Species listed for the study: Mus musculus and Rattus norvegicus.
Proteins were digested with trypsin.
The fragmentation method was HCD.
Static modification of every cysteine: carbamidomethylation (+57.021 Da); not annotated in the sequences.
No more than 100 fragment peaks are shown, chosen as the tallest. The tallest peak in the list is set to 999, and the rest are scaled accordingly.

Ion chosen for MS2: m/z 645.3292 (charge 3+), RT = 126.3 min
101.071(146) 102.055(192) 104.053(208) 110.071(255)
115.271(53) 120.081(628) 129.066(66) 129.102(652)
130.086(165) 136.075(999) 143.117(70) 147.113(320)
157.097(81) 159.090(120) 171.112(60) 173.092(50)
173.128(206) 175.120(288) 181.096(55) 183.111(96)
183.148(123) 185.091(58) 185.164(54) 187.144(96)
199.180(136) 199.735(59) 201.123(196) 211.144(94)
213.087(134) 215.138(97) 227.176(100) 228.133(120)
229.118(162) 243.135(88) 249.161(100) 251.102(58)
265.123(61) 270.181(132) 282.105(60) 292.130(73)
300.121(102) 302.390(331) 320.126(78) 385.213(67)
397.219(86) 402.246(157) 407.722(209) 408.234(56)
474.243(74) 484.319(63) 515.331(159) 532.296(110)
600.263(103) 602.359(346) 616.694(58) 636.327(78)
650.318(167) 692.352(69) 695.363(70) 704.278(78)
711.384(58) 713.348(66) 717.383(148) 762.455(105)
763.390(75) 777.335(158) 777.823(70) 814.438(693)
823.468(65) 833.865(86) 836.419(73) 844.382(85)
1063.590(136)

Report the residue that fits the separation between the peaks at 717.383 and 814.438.
For a gap of 97.055, the match is proline (P), with residue mass 97.053.

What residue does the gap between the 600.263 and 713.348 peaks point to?
The gap is 113.085, which matches leucine or isoleucine (L/I), residue mass 113.084.

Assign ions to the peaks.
{"175.120": "y1+", "402.246": "y4+", "515.331": "y5+", "602.359": "y6+", "717.383": "y7+", "814.438": "y8+", "407.722": "y8++", "229.118": "b2+", "600.263": "b5+", "713.348": "b6+", "844.382": "b7+", "385.213": "y4-NH3+", "201.123": "a2+", "228.133": "int IGG", "282.105": "int PDS-H2O", "300.121": "int PDS", "101.071": "imm. Q", "102.055": "imm. E", "104.053": "imm. M", "136.075": "imm. Y"}

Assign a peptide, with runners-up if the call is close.
#1 IDENQLMYLPDSIGGLR, 99%

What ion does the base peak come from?
mz=136.075; ion=imm. Y; description=the immonium ion of tyrosine

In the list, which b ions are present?
b2, b5, b6 and b7.